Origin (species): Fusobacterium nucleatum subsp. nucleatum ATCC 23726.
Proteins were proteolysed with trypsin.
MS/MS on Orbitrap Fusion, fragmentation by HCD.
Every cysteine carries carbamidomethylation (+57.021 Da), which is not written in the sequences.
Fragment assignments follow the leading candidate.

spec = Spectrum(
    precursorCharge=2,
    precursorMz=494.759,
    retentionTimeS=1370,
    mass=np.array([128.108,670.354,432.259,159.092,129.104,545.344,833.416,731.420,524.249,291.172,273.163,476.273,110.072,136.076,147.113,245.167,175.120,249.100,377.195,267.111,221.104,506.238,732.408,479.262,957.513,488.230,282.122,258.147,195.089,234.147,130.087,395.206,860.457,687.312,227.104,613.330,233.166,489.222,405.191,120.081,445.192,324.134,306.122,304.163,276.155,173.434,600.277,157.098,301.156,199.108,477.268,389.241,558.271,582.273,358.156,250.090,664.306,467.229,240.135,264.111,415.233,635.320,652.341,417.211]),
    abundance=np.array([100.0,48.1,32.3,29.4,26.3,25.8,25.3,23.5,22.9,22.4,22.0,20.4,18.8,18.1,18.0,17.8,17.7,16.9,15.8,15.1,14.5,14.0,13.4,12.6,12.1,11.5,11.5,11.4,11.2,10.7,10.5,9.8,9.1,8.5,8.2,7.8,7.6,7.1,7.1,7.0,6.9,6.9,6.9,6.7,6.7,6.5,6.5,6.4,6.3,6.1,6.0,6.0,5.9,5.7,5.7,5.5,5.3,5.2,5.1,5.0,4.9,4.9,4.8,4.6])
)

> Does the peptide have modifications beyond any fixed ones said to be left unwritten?
Yes (acetylation on the N-terminus).

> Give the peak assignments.
imm. H = 110.072 | a1 = 128.108 | y1-H2O = 129.104 | y1-NH3 = 130.087 | imm. Y = 136.076 | y1 = 147.113 | y2-H2O = 258.147 | GHS-H2O internal = 264.111 | y2 = 276.155 | GHS internal = 282.122 | a2 = 291.172 | b2-H2O = 301.156 | y3 = 389.241 | GHSL internal = 395.206 | y7^2 = 417.211 | y4 = 476.273 | b5-H2O = 582.273 | b5 = 600.277 | y5 = 613.330 | y6-H2O = 652.341 | y6 = 670.354 | y7 = 833.416

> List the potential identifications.
(+42.01)-LYGHSLEK - probable